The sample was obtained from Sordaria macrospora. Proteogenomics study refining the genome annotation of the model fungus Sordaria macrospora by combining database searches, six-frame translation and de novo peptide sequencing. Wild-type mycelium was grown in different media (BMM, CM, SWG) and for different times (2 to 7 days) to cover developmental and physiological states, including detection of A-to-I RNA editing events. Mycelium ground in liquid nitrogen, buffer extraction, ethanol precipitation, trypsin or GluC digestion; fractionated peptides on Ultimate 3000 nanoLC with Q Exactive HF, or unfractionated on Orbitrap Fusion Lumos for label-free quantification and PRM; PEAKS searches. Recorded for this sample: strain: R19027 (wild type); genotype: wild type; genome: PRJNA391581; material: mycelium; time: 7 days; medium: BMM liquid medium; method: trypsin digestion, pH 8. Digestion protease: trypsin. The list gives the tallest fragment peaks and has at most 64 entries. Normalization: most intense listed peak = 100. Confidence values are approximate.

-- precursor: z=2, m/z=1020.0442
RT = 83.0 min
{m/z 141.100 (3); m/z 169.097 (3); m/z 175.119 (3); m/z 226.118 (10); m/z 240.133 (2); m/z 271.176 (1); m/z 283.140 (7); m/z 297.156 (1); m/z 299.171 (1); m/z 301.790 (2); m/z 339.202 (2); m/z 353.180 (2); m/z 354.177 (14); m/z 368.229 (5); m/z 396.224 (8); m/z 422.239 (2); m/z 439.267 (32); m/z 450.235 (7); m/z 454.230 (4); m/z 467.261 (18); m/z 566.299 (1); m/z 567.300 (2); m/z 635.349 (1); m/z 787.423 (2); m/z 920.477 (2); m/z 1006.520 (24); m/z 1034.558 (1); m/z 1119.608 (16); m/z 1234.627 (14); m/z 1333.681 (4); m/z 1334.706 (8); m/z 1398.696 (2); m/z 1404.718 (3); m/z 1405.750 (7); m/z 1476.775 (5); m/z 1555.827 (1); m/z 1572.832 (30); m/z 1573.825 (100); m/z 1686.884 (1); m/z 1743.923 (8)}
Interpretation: APQGLPAAVDIPETIYLDR
Est. probability: 99%
Also possible: none
Chemical formula: C92H147N23O29
Share of listed intensity explained: 59%
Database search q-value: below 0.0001
From protein: UBA domain-containing protein (SMACR_07551, A0A8S8ZZB0)
Protein positions: 438-456
Observed mass: 2038.074 Da
Interpreted peaks: {"y1": 175.119, "y4": 566.299, "y8": 1006.520, "y9": 1119.608, "y10": 1234.627, "y11": 1333.681, "y12": 1404.718, "y14": 1572.832, "b2": 169.097, "b3": 297.156, "b4": 354.177, "b5": 467.261, "b7": 635.349, "b10": 920.477, "y14-NH3": 1555.827, "b5-NH3": 450.235, "a2": 141.100, "a5": 439.267, "int PQ": 226.118, "int PAA": 240.133, "int PQG": 283.140, "int QGL": 299.171, "int GLPA": 339.202, "int PQGL": 396.224, "int PAAVD": 454.230}